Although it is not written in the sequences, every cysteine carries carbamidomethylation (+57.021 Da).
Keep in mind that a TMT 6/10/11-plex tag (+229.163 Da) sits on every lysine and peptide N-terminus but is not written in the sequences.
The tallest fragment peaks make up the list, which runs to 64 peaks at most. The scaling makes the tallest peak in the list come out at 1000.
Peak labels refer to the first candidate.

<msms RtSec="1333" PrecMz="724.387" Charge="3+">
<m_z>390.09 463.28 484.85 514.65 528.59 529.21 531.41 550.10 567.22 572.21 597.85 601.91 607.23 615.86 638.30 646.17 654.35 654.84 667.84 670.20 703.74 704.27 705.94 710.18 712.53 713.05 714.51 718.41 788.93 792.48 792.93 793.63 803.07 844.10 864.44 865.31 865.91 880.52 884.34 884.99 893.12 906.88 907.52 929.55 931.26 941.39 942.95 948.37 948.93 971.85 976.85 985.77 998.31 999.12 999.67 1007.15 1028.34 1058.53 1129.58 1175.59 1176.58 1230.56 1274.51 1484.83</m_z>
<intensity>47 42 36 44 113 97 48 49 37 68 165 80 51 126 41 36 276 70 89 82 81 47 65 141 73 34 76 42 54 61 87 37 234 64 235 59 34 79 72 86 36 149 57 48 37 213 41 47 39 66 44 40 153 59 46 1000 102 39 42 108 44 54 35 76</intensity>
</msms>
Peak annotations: y4 567.22; y7 +PNY 941.39; y8 +S 1028.34; y8(2+) 514.65; y9 +F 1175.59; y10 +V 1274.51; y12 +PL 1484.83; y15(2+) +ATR 906.88; b3 +EAT 531.41; b9 1230.56; b9(2+) 615.86; b12(2+) +PNY 803.07; b6-NH3 880.52; y9 M+1 1176.58
Shortlist:
#1 EATRPLVFSPNYYQTR, confident, 99%
Calculated monoisotopic mass: 2170.1374 Da
Explained intensity: 23%
Cleavages seen: 8 of 15
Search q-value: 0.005
Precursor neutral mass: 2170.139 Da
Peptide ends: one end was not made by the enzyme

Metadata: Taxon: Escherichia coli. The study tests how a high-abundance recombinant protein (BSA) interferes with quantification of E. coli host cell proteins in TMT-multiplexed carrier-proteome experiments. It compares MS2 and MS3 (SPS with real-time search) acquisition methods and introduces an interference detection channel to flag co-isolation and co-fragmentation. Recorded for this sample: strain: DH5-alpha; material: cell lysate digest; medium: LB broth. Cleavage enzyme: trypsin. The peptide ions were fragmented by CID; the mass spectrometer was Orbitrap Fusion. Expect fragment mass errors of up to 0.5 m/z.